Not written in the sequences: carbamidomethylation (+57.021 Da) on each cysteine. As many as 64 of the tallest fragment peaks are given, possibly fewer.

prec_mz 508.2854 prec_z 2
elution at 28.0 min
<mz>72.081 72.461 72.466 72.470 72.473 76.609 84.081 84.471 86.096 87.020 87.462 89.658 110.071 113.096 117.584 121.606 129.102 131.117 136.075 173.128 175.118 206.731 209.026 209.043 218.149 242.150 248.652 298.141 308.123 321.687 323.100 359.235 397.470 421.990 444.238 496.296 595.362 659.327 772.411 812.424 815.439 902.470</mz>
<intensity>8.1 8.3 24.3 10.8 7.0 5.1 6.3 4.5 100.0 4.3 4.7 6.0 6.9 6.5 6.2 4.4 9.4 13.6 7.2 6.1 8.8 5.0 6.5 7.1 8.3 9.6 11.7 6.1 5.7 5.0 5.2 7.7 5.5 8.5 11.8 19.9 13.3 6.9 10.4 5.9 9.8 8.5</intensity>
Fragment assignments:
m/z 175.118: y1+ +R
m/z 359.235: y3+ +LA
m/z 496.296: y4+ +H
m/z 248.652: y4++
m/z 595.362: y5+ +V
m/z 815.439: y7+ +GY
m/z 902.470: y8+ +S
m/z 173.128: a2+
m/z 308.123: int SGY
m/z 72.081: imm(V)
m/z 86.096: imm(L/I)
m/z 110.071: imm(H)
m/z 136.075: imm(Y)
Sequences that fit:
* LSGYVHLAR (0.99)
PTMs: none; Theoretical neutral mass: 1014.5611 Da; Precursor mass error: -4.7 ppm; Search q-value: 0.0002; Species: Nitrospira moscoviensis; Measured neutral mass: 1014.556 Da; Order not fixed by the main ion series: G3-Y4, L7-A8

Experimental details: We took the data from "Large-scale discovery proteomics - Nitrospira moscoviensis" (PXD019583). Sample organism: Nitrospira moscoviensis. Sample details: run type: fraction series; strain: M-1; genome: NZ_CP011801.1; material: cells; medium: NOB mineral salts medium with nitrite; setting: membrane bioreactor, steady state; extract: soluble protein fraction, high pH reversed-phase fractionated; fraction: high pH fraction 5. Digestion was done with trypsin. Mass spectrometer used: Q Exactive.